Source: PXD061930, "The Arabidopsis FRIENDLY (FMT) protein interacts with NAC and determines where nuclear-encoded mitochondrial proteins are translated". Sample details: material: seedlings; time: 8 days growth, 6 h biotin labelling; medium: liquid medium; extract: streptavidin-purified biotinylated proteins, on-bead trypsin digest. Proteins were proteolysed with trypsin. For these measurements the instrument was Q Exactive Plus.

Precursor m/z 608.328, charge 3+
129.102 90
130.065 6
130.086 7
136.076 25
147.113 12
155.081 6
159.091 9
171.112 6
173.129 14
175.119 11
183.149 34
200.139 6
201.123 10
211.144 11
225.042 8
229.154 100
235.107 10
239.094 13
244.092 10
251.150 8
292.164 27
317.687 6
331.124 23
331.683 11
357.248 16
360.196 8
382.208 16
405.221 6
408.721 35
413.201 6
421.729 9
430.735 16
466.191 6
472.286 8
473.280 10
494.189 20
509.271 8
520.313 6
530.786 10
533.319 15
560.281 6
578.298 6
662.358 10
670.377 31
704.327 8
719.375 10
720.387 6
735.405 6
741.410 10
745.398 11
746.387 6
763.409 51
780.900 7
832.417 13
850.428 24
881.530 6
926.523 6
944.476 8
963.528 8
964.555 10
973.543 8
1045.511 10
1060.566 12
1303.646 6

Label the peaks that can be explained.
229.15	y2 +PL
357.25	y3 +K
520.31	y4 +Y
850.43	y7 +SDQ
963.53	y8 +I
533.32	b5
662.36	b6 +E
331.68	b6++
763.41	b7 +T
382.21	b7++
430.74	b8++ +P
973.54	b9 +I
1060.57	b10 +S
530.79	b10++
1303.65	b12 +DQ
211.14	y2-H2O
832.42	y7-H2O
745.40	b7-H2O
746.39	b7-NH3
421.73	b8-H2O++
331.12	int. SDQ
405.22	int. GPLH
413.20	int. PISD
494.19	int. SDQY
704.33	int. PISDQY
136.08	imm(Y)

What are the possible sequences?
KGPLHETPISDQYKPL
Match probability: 99%
Alternative assignments: none

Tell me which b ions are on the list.
b5, b6, b7, b8, b9, b10 and b12.